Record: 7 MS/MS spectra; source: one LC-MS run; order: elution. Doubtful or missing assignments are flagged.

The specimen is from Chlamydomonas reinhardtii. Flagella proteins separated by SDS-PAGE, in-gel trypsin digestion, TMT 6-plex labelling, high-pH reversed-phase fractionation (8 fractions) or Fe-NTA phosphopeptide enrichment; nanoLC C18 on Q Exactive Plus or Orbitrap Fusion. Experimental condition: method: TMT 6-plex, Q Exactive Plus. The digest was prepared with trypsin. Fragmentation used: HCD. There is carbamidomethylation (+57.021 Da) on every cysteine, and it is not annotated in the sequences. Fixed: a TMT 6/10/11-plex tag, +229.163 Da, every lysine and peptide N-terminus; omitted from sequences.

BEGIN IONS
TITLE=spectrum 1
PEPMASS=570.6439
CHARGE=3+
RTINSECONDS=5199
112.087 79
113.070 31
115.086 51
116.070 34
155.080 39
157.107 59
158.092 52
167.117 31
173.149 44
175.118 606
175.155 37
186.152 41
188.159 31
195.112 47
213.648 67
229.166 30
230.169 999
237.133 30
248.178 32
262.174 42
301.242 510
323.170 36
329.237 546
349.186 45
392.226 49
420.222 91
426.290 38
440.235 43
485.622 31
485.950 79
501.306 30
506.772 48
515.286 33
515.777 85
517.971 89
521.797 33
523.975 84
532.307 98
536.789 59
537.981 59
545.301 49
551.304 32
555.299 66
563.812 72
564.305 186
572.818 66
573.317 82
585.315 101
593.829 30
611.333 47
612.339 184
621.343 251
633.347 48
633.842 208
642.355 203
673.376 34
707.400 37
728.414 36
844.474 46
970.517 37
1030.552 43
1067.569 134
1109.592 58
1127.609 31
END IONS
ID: VPPPGAPRPGS(ph)GRR, probability 90%
Labelled peaks: 230.169 is tag ion, 175.118 is y1, 329.237 is b1, 301.242 is a1, 642.355 is y13-H3PO4++, 420.222 is internal PPPGA, 112.087 is imm(R-NH3), 157.107 is y1-H2O, 537.981 is precursor-H3PO4+++, 158.092 is y1-NH3, 545.301 is y11-H3PO4++, 611.333 is y6-H3PO4, 349.186 is internal PPPG, 426.290 is b2, 323.170 is internal PPGA, 593.829 is y12-H3PO4++, 501.306 is b8++

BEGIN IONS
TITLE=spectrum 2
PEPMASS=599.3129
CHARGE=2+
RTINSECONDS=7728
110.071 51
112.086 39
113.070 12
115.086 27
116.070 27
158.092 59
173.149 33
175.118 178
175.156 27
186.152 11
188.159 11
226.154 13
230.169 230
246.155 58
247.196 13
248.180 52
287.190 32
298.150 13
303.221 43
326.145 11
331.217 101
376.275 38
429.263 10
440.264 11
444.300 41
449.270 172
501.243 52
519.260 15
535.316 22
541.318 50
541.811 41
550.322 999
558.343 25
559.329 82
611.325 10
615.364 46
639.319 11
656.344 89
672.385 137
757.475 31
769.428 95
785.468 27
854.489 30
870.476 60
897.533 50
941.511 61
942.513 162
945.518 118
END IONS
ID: TLGGGGLS(ph)AR, probability 99%
Labelled peaks: 550.322 is precursor-H3PO4++, 230.169 is tag ion, 175.118 is y1, 672.385 is b6, 331.217 is b1, 769.428 is y9-H3PO4, 656.344 is y8-H3PO4, 158.092 is y1-NH3, 246.155 is y2, 615.364 is b5, 303.221 is a1, 444.300 is b2, 112.086 is imm(R-NH3), 757.475 is a7, 854.489 is b8-H3PO4, 785.468 is b7, 558.343 is b4

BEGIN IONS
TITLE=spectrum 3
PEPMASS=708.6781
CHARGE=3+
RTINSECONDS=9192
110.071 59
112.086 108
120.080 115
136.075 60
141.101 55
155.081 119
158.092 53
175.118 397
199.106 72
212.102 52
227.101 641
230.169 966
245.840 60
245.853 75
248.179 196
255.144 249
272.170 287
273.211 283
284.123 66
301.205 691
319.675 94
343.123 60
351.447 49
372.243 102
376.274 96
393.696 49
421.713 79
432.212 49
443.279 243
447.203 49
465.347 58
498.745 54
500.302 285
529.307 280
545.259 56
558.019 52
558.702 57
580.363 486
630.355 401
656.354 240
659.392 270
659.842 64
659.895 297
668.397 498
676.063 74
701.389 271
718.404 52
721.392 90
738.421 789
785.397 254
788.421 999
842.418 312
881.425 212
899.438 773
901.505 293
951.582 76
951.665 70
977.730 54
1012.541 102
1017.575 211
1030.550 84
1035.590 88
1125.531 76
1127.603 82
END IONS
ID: AAAGS(ph)SEGGPELSATGTVPR, probability 65%; AAAGSS(ph)EGGPELSATGTVPR, probability 30%
The site of the modification is ambiguous.
Labelled peaks under the best match: 788.421 is y8, 230.169 is tag ion, 899.438 is b9-H3PO4, 301.205 is b1, 227.101 is internal PE, 630.355 is y6, 175.118 is y1, 842.418 is b8-H3PO4, 901.505 is y9, 272.170 is y2, 500.302 is b4, 273.211 is a1, 529.307 is y5, 701.389 is y7, 785.397 is b7-H3PO4, 255.144 is y2-NH3, 443.279 is b3, 656.354 is b6-H3PO4, 155.081 is internal GP, 112.086 is imm(R-NH3), 372.243 is b2, 1012.541 is y10-H2O, 1030.550 is y10, 1127.603 is y11, 1125.531 is b11-H3PO4, 199.106 is internal PE-CO, 284.123 is internal GPE, 158.092 is y1-NH3, 212.102 is internal GGP

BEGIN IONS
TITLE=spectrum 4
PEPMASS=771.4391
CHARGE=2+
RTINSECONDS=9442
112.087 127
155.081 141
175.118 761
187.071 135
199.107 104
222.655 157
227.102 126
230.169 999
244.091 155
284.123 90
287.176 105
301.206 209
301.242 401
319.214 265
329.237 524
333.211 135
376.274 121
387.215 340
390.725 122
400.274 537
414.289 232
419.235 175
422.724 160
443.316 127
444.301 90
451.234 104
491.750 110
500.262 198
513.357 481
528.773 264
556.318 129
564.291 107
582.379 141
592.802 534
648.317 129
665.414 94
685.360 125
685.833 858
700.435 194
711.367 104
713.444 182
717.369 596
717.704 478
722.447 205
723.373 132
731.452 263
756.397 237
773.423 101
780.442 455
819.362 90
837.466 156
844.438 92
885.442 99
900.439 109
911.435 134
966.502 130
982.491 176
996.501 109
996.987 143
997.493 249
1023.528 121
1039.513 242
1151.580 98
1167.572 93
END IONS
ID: ALVT(ph)TSVNAK, probability 35%; ALVTT(ph)SVNAK, probability 35%; ALVTTS(ph)VNAK, probability 15%
The site of the modification is ambiguous.
Labelled peaks under the best match: 230.169 is tag ion, 513.357 is b3, 414.289 is b2, 301.206 is b1, 722.447 is precursor-H3PO4++, 376.274 is y1

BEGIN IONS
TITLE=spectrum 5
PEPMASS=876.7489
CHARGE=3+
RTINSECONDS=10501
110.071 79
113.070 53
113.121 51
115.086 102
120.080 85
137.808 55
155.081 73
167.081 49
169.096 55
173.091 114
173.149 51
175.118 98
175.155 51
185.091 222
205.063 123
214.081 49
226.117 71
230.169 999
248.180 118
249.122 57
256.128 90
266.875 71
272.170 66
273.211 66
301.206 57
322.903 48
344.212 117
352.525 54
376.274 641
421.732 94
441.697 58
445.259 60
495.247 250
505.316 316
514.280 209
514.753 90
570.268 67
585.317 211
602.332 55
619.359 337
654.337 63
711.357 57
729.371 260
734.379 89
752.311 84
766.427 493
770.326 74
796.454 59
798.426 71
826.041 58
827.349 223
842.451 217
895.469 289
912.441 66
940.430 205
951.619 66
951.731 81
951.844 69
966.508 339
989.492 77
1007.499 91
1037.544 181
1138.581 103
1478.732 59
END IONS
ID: NTS(ph)ASGLM(ox)GSSATTAAEFNEK, probability 95%
Labelled peaks: 230.169 is tag ion, 376.274 is y1, 766.427 is y4, 966.508 is y6, 619.359 is y3, 505.316 is y2, 895.469 is y5, 729.371 is b6-H3PO4, 827.349 is b6, 842.451 is b7-H3PO4, 585.317 is b4-H3PO4, 514.280 is b3-H3PO4, 940.430 is b7, 1037.544 is y7, 205.063 is internal M(ox)G, 344.212 is b1, 173.091 is internal AT, 1138.581 is y8, 120.080 is imm(F), 752.311 is b5-H2O, 989.492 is b8-H3PO4, 770.326 is b5, 155.081 is internal AT-H2O, 912.441 is a7, 445.259 is b2, 602.332 is y3-NH3

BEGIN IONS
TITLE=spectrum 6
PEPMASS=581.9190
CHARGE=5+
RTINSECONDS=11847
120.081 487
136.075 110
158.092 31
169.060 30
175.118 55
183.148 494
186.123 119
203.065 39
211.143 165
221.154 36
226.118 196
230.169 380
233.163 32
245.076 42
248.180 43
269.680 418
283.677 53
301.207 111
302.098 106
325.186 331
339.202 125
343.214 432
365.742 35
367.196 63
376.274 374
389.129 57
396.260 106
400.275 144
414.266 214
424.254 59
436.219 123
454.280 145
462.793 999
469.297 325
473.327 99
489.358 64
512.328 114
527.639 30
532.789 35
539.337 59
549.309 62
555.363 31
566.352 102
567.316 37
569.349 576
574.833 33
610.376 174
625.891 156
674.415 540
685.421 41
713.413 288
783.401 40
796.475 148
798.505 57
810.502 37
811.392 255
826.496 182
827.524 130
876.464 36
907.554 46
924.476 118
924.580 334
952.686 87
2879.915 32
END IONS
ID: AVS(ph)PFIFSDEGVPINVPPPTRK, probability 99%
Labelled peaks: 462.793 is y6++, 569.349 is y8++, 674.415 is y10++, 183.148 is internal PI-CO, 120.081 is imm(F), 230.169 is tag ion, 376.274 is y1, 924.580 is y6, 325.186 is internal PIN, 469.297 is b3-H3PO4, 713.413 is b5-H3PO4, 811.392 is b5, 414.266 is y5++, 826.496 is b6-H3PO4, 211.143 is internal PI, 625.891 is y9++, 454.280 is y6-NH3++, 400.275 is b2, 827.524 is y5, 924.476 is b6, 512.328 is y7++, 301.207 is b1, 302.098 is internal DEG, 566.352 is b4-H3PO4, 549.309 is internal PPPTR, 424.254 is internal VPIN, 389.129 is internal SDEG, 907.554 is y6-NH3, 245.076 is internal DE, 783.401 is a5, 203.065 is internal SD, 810.502 is y5-NH3, 365.742 is y4++

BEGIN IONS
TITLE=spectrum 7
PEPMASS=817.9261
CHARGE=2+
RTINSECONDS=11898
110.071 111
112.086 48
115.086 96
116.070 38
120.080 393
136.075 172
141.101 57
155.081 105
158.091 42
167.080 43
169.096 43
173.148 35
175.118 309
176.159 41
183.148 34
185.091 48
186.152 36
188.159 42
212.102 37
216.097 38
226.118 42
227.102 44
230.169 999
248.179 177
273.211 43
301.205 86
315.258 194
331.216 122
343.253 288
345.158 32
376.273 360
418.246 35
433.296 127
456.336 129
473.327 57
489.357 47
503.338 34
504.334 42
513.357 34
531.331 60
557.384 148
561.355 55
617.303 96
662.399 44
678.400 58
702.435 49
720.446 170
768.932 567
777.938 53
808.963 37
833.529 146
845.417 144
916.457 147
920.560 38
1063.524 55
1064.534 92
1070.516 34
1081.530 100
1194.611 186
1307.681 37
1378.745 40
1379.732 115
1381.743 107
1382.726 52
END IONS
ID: ILTYISPS(ph)FER, probability 90%; ILTYIS(ph)PSFER, probability 5%
The site of the modification is ambiguous.
Labelled peaks under the best match: 230.169 is tag ion, 768.932 is precursor-H3PO4++, 120.080 is imm(F), 175.118 is y1, 343.253 is b1, 315.258 is a1, 1194.611 is y10-H3PO4, 136.075 is imm(Y), 720.446 is b4, 557.384 is b3, 833.529 is b5, 456.336 is b2, 1081.530 is y9-H3PO4, 617.303 is y5-H3PO4, 702.435 is b4-H2O, 185.091 is internal SP, 112.086 is imm(R-NH3), 167.080 is internal SP-H2O, 158.091 is y1-NH3, 920.560 is b6